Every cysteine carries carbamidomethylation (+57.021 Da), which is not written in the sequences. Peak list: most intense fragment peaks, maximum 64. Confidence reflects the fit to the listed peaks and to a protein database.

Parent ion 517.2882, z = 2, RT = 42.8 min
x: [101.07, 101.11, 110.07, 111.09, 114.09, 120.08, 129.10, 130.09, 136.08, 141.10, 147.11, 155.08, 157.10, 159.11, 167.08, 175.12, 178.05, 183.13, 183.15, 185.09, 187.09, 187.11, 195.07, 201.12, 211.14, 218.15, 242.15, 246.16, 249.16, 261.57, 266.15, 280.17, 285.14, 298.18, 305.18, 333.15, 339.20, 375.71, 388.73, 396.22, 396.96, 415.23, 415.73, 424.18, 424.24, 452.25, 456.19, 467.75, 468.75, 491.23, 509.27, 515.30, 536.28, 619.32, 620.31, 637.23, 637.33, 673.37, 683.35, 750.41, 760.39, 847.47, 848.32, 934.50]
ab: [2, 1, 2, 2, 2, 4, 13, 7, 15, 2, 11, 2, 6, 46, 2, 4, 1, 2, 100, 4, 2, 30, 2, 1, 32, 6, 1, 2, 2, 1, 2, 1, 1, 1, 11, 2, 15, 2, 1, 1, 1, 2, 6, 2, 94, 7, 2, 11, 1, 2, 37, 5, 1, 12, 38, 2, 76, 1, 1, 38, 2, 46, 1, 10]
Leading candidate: VSPIQGFSAK (firm)
Modified residues: none
Calculated monoisotopic mass: 1032.5604 Da
Precursor mass error: +1.4 ppm
Intensity explained: 91%
Cleavages seen: 9 of 9
Protein match: Cytochrome c oxidase subunit 4 (COX4I1, A0ABI7WGZ5)
Protein's organism: Felis catus
Peak assignments: 101.07: imm. Q; 101.11: imm. K; 120.08: imm. F; 129.10: y1-H2O; 130.09: y1-NH3; 147.11: y1; 157.10: internal SP-CO; 159.11: a2; 167.08: internal SP-H2O; 183.15: internal PI-CO; 185.09: internal SP; 187.11: b2; 201.12: y2-NH3; 211.14: internal PI; 218.15: y2; 242.15: internal IQ; 266.15: b3-H2O; 280.17: internal SPI-H2O; 298.18: internal SPI; 305.18: y3; 333.15: internal QGF; 339.20: internal PIQ; 375.71: y7^2; 396.22: internal PIQG; 415.23: y8-H2O^2; 415.73: y8-NH3^2; 424.24: y8^2; 452.25: y4; 467.75: y9^2; 509.27: y5; 619.32: y6-H2O; 620.31: y6-NH3; 637.33: y6; 750.41: y7; 847.47: y8; 934.50: y9

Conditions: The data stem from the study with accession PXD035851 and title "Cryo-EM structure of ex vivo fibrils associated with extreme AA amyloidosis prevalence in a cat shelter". Sample: Felis catus. The sample: strain: domestic short hair; material: kidney; health: AA amyloidosis with renal failure; setting: animal shelter. Enzymatic digestion was performed using trypsin. The spectra come from Q Exactive, and fragmentation was by HCD.